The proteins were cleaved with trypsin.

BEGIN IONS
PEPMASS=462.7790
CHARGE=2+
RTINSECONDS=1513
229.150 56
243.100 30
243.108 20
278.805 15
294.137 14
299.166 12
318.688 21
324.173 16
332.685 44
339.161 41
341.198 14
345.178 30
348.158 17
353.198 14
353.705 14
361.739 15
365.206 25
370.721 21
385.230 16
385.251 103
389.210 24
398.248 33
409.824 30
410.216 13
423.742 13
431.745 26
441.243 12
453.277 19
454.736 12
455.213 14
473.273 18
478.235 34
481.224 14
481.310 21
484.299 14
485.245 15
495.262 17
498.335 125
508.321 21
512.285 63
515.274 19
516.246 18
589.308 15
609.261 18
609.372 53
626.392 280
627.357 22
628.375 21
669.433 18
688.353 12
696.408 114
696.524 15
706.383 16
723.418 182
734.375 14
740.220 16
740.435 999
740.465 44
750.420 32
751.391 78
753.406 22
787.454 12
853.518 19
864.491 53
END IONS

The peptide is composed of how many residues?
Its length is 8 residues.

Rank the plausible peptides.
* AINQIRPL (99%)

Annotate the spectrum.
y2: 229.150
y3: 385.251
y4: 498.335
y5: 626.392
y6: 740.435
y6(2+): 370.721
y7: 853.518
b3: 299.166
b6: 696.408
y4-NH3: 481.310
y5-NH3: 609.372
internal NQ: 243.108
internal QIR: 398.248
internal NQIR: 512.285

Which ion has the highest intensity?
m/z 740.435 = y6; the last 6 residues (NQIRPL), charge 1+.

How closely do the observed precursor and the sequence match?
Error in ppm: -12.8 (calculated m/z 462.7849).